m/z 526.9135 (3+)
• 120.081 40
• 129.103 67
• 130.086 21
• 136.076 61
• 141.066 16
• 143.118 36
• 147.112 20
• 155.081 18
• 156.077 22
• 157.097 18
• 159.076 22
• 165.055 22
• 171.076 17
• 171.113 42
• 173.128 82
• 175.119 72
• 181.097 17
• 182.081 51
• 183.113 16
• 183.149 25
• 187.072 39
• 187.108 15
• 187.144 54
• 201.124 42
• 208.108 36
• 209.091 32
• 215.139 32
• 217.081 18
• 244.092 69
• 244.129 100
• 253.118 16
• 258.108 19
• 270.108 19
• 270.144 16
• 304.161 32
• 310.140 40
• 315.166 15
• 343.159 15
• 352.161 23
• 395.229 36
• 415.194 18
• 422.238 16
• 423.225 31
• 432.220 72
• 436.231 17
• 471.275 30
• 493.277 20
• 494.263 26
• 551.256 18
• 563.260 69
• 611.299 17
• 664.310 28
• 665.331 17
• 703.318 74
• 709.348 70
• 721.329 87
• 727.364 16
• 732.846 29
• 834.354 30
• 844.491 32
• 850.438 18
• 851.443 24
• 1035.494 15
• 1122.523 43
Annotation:
175.119: y1
304.161: y2
432.220: y3
563.260: y4
664.310: y5
721.329: y6
727.364: b7
415.194: y3-NH3
703.318: y6-H2O
352.161: y6-H2O++
834.354: y7-H2O
208.108: b2-H2O
209.091: b2-NH3
310.140: b3-NH3
422.238: b4-H2O
423.225: b4-NH3
493.277: b5-H2O
494.263: b5-NH3
709.348: b7-H2O
Likeliest peptide: QPTLATDMGTMQER
How sure: 99%
Mods: none | Theoretical neutral mass: 1577.7178 Da | Precursor error: +0.6 ppm | Bonds covered: 7 of 13 | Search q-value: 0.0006 | Taxon: Mus musculus | Termini: one end was not made by the enzyme | Order not fixed by the main ion series: Q1-D7

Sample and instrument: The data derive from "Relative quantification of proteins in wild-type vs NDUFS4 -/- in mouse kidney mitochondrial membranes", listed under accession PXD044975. The biological source of the sample is Mus musculus. Conditions of this sample: material: kidney mitochondrial membranes; genotype: Ndufs4 knockout (-/-); health: Leigh syndrome model; time: age 4-5 weeks. Digested with trypsin. Instrument = Q Exactive HF; fragmentation = HCD.